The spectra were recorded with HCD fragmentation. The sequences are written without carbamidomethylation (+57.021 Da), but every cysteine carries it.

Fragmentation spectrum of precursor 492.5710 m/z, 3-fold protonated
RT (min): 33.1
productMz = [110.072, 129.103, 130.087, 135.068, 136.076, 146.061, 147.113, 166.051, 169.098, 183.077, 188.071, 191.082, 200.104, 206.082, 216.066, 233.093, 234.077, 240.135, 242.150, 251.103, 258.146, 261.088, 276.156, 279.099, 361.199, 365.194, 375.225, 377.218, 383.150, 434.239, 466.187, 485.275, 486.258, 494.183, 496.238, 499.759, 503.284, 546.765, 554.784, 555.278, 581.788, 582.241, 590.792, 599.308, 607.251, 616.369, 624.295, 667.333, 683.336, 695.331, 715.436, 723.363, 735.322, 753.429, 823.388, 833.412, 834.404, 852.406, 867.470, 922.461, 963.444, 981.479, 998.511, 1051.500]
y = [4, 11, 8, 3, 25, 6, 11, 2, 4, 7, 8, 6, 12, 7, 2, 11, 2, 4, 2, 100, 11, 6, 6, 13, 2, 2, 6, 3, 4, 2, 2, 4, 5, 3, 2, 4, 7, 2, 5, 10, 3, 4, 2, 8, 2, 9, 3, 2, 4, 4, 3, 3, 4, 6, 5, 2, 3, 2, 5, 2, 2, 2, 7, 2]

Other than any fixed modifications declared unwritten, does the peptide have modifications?
The answer is no.

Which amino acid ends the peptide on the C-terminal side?
Lysine, K.

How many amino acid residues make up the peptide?
12 residues long.

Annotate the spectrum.
110.072 H immonium; 129.103 y1-H2O+; 130.087 y1-NH3+; 136.076 Y immonium; 147.113 y1+; 200.104 internal AQ; 242.150 internal IQ; 251.103 a2+; 258.146 y2-H2O+; 261.088 b2-H2O+; 276.156 y2+; 279.099 b2+; 365.194 internal NHI; 375.225 y3+; 377.218 y6++; 383.150 internal MNH; 434.239 y7++; 485.275 y4-H2O+; 486.258 y4-NH3+; 496.238 internal MNHI; 499.759 y8++; 503.284 y4+; 554.784 y9-H2O++; 555.278 y9-NH3++; 590.792 y10-NH3++; 599.308 y10++; 616.369 y5+; 753.429 y6+; 867.470 y7+; 981.479 y8-NH3+; 998.511 y8+

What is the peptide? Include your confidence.
DYAQMNHIQVEK - secure, 99%

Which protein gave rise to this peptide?
Rho guanine nucleotide exchange factor 16 (ARHGEF16, Q5VV41), residues 550 to 561.